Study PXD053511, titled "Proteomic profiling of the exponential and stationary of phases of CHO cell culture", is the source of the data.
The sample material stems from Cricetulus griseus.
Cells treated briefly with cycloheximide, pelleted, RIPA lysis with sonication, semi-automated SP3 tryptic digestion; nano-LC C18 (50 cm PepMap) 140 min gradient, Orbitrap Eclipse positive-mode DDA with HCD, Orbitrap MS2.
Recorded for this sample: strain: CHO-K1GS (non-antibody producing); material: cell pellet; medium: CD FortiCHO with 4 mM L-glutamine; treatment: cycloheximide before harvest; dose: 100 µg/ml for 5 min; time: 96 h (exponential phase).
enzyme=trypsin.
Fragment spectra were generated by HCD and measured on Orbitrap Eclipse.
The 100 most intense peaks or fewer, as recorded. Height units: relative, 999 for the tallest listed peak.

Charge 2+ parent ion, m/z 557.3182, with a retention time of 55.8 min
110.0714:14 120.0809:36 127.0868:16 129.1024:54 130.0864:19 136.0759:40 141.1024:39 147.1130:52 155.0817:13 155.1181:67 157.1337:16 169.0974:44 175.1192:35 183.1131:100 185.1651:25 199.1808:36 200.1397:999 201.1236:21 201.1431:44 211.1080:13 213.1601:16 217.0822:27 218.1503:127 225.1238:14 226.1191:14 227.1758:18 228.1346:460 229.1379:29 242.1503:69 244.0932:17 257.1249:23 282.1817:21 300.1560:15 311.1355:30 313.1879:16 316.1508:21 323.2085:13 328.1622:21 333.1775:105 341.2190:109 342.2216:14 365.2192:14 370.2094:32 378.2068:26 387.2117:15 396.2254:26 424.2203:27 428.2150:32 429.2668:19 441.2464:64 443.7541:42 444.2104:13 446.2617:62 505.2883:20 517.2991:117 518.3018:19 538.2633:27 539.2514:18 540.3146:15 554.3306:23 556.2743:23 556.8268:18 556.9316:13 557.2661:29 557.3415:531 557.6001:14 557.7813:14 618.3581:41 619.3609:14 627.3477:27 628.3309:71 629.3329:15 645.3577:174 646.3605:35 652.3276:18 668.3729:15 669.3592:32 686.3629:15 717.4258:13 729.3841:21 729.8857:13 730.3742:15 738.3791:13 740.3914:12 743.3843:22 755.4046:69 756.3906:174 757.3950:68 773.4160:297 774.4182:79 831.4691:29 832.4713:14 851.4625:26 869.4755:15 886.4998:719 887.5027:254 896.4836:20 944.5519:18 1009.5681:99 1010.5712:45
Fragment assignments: 147.11 y1; 218.15 y2; 333.18 y3; 446.26 y4; 517.30 y5; 645.36 y6; 773.42 y7; 387.21 y7++; 886.50 y8; 443.75 y8++; 228.13 b2; 341.22 b3; 668.37 b6; 896.48 b8; 129.10 y1-H2O; 130.09 y1-NH3; 201.12 y2-NH3; 316.15 y3-NH3; 627.35 y6-H2O; 628.33 y6-NH3; 755.40 y7-H2O; 756.39 y7-NH3; 378.21 y7-H2O++; 869.48 y8-NH3; 211.11 b2-NH3; 323.21 b3-H2O; 200.14 a2; 199.18 int. II-CO; 227.18 int. II; 242.15 int. IQ; 257.12 int. QQ; 300.16 int. AID; 313.19 int. QAI; 328.16 int. QQA; 370.21 int. IQQ; 428.22 int. QAID; 441.25 int. IQQA; 201.14 a2 M+1; 229.14 b2 M+1; 342.22 b3 M+1; 518.30 y5 M+1; 629.33 y6-NH3 M+1; 646.36 y6 M+1; 757.40 y7-NH3 M+1; 774.42 y7 M+1; 887.50 y8 M+1
Best candidate: NIIQQAIDAK (confidence 0.99)
Modifications: none | Elemental formula: C48H84N14O16 | Calculated monoisotopic mass: 1112.6190 Da | Precursor error: +2.6 ppm | Bond coverage: 8 of 9